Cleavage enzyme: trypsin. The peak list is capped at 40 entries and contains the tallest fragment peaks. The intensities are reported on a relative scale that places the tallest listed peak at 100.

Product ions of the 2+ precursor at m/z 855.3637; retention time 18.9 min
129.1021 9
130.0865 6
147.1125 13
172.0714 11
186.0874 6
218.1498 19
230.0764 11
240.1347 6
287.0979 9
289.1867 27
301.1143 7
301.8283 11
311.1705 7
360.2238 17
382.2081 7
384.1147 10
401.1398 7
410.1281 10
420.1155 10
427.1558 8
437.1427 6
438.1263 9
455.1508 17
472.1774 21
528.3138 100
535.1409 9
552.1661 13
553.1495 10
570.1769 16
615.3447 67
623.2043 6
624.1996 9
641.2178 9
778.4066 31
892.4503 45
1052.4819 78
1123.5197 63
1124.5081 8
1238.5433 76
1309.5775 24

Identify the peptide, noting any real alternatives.
1) GNDNADAC[Carbamidomethyl]NYSPAAAAK - 0.99

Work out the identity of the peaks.
  129.1021 y1-H2O
  130.0865 y1-NH3
  147.1125 y1
  172.0714 b2
  186.0874 internal-NA
  218.1498 y2
  230.0764 internal-ND
  240.1347 internal-PAA
  287.0979 b3
  289.1867 y3
  301.1143 internal-DNA
  311.1705 internal-PAAA
  360.2238 y4
  382.2081 internal-PAAAA
  384.1147 b4-NH3
  401.1398 b4
  455.1508 b5-NH3
  472.1774 b5
  528.3138 y6
  570.1769 b6-NH3
  615.3447 y7
  641.2178 b7-NH3
  778.4066 y8
  892.4503 y9
  1052.4819 y10
  1123.5197 y11
  1238.5433 y12
  1309.5775 y13

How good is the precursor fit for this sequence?
theoretical_mz=855.3628; error=+1.0 ppm.

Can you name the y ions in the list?
y1, y2, y3, y4, y6, y7, y8, y9, y10, y11, y12 and y13.

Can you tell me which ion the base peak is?
That's y6 at m/z 528.3138, in other words the last 6 residues (PAAAAK), charge 1+.